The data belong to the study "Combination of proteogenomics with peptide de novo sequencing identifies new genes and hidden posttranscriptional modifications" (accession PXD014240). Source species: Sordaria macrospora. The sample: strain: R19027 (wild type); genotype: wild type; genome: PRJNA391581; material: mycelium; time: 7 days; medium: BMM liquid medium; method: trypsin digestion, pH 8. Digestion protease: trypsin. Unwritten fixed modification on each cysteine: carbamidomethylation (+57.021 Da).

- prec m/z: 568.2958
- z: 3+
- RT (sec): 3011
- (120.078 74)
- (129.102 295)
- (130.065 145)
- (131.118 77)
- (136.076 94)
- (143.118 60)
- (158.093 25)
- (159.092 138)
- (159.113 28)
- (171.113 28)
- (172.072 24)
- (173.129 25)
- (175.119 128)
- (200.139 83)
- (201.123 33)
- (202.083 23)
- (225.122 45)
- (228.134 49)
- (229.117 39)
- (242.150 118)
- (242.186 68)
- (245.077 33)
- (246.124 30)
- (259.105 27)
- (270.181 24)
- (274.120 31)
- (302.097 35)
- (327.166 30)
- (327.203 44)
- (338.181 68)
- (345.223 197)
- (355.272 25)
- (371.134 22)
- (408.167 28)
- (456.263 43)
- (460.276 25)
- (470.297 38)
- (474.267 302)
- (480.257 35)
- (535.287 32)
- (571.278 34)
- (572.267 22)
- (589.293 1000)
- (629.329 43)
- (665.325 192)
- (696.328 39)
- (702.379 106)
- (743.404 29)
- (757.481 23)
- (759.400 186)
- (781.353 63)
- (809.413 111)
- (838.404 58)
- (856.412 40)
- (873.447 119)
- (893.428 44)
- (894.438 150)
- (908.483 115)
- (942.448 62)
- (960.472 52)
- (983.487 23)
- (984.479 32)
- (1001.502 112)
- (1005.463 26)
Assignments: 175.119 -> y1 +R | 345.223 -> y3 +GI | 474.267 -> y4 +E | 589.293 -> y5 +D | 702.379 -> y6 +I | 759.400 -> y7 +G | 873.447 -> y8 +N | 960.472 -> y9 +S | 242.186 -> b2 +IK | 355.272 -> b3 +I | 470.297 -> b4 +D | 743.404 -> b6 +SW | 1001.502 -> b9 +SNG | 158.093 -> y1-NH3 | 571.278 -> y5-H2O | 572.267 -> y5-NH3 | 856.412 -> y8-NH3 | 983.487 -> b9-H2O | 984.479 -> b9-NH3 | 143.118 -> int GI-CO | 171.113 -> int GI | 172.072 -> int NG | 201.123 -> int ID-CO | 202.083 -> int SN | 229.117 -> int ID | 245.077 -> int DE | 246.124 -> int SW-CO | 259.105 -> int SNG | 274.120 -> int SW | 302.097 -> int DEG | 159.092 -> imm W
Suggested sequence: IKIDSWSNGIDEGIR
Estimated confidence: confident, 98%
Formula: C74H119N21O25
Precursor error: -1.8 ppm
Explained intensity: 57%
Bonds covered: 11 of 14
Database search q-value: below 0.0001
Source protein: Uncharacterized protein (SMACR_09701, A0A8S8ZDJ6)
Protein positions: 91-105
Observed mass: 1701.866 Da